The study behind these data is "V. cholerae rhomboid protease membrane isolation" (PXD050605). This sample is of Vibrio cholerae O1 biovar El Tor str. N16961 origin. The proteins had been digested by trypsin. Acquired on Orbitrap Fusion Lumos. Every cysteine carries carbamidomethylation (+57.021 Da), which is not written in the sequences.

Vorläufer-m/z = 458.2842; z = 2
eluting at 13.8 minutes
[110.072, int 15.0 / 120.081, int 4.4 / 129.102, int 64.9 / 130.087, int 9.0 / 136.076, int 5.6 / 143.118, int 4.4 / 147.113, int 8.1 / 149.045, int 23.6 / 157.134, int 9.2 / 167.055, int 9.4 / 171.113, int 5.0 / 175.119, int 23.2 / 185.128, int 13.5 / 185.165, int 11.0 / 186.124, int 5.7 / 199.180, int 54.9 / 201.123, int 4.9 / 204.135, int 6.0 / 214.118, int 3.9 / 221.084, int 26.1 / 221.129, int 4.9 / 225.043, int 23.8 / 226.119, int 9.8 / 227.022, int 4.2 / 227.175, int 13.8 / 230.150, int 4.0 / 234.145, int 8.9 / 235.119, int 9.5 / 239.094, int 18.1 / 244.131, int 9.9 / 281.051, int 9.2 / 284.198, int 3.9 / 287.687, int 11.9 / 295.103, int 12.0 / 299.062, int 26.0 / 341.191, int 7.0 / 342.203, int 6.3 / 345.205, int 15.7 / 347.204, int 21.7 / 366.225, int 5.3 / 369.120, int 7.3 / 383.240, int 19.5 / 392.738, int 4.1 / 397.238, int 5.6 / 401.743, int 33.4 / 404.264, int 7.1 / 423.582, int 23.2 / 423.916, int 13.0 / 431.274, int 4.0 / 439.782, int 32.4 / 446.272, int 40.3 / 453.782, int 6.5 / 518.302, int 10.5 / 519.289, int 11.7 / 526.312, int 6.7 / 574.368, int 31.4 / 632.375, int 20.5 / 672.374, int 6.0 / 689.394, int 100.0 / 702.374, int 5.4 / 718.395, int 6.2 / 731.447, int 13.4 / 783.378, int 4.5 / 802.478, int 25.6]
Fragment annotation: [(175.119, "y(1) +R"), (404.264, "y(3) +TK"), (519.289, "y(4) +D"), (632.375, "y(5) +L"), (731.447, "y(6) +V"), (366.225, "y(6)^2+"), (802.478, "y(7) +A"), (401.743, "y(7)^2+"), (185.128, "b(2) +LA"), (284.198, "b(3) +V"), (392.738, "y(7)-H2O^2+"), (157.134, "a(2)")]
Interpretation: LAVLDTKR (confidence 99%)
Mods: none
Molecular formula: C40H74N12O12
Theoretical neutral mass: 914.5549 Da
Explained intensity: 18%
Source protein: Outer membrane protein TolC (tolC, Q9K2Y1)
Taxon: Vibrio cholerae